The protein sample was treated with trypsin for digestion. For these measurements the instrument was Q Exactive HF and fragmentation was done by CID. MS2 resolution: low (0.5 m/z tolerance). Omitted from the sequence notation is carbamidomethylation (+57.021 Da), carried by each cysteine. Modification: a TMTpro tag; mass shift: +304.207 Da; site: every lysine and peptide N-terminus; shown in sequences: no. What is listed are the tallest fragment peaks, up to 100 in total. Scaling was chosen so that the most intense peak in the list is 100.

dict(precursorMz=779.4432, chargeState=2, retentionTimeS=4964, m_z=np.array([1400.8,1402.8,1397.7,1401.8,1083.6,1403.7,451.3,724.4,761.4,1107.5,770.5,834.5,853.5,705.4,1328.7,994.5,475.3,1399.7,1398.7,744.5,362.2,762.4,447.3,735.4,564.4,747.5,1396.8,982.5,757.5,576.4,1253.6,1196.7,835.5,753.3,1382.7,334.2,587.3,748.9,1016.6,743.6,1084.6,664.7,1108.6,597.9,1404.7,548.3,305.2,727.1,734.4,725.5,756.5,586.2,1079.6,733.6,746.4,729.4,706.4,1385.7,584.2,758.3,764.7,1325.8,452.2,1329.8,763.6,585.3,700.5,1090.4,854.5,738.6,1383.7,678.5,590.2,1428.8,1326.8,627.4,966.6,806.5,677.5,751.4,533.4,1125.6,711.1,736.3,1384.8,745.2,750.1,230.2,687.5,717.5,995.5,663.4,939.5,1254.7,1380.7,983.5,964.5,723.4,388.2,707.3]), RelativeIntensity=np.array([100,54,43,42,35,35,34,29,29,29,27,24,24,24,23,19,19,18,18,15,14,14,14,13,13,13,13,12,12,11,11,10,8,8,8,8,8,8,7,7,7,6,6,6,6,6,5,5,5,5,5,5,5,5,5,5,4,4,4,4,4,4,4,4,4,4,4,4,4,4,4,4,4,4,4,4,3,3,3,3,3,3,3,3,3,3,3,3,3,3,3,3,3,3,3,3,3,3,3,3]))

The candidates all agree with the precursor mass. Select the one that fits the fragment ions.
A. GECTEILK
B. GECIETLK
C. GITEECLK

The answer is C, GITEECLK.

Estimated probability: 99%
Marked peaks: [(334.2, "a1"), (362.2, "b1"), (447.3, "a2"), (451.3, "y1"), (452.2, "y1 M+1"), (475.3, "b2"), (548.3, "a3"), (564.4, "y2"), (576.4, "b3"), (687.5, "b4-H2O"), (705.4, "b4"), (724.4, "y3"), (725.5, "y3 M+1"), (770.5, "precursor-H2O 2+"), (806.5, "a5"), (834.5, "b5"), (853.5, "y4"), (854.5, "y4 M+1"), (964.5, "y5-H2O"), (982.5, "y5"), (983.5, "y5 M+1"), (994.5, "b6"), (995.5, "b6 M+1"), (1079.6, "a7"), (1083.6, "y6"), (1084.6, "y6 M+1"), (1107.5, "b7"), (1108.6, "b7 M+1"), (1196.7, "y7")]